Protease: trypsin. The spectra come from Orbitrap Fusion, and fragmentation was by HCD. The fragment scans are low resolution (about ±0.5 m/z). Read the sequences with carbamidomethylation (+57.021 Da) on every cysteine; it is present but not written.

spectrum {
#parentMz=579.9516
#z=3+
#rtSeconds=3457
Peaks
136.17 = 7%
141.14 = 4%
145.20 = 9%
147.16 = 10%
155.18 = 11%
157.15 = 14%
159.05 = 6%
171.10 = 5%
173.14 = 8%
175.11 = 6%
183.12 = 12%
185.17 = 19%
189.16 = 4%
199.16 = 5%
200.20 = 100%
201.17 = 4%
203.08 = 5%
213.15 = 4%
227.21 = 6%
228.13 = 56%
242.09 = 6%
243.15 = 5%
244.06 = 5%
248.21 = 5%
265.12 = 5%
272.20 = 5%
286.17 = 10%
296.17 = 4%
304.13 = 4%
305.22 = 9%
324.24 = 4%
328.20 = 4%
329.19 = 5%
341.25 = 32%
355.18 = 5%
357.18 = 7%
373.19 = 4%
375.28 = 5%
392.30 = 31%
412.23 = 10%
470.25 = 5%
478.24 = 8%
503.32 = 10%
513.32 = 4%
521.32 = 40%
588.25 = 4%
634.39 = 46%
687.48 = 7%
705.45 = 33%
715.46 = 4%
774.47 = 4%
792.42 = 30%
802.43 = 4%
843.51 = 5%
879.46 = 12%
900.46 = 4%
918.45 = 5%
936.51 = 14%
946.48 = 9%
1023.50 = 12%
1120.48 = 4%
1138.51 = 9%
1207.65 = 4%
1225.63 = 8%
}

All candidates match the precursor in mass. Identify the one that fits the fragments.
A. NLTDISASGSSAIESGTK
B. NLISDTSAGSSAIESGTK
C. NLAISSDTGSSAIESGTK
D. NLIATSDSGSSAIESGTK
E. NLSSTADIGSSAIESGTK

Answer: D
The b and y ions that match come to 16 for A, 14 for B, 14 for C, 20 for D and 14 for E.

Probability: 0.99
What each peak is:
y1	147.16
a2	200.20
b2	228.13
y2	248.21
y3	305.22
b3-NH3	324.24
b3	341.25
y4-NH3	375.28
y4	392.30
b4	412.23
y5-H2O or y11-H2O(2+)	503.32
b5	513.32
y5	521.32
y6	634.39
y7	705.45
b7	715.46
y8	792.42
b8	802.43
y9	879.46
y10	936.51
b10	946.48
y11	1023.50
y12	1138.51
y13	1225.63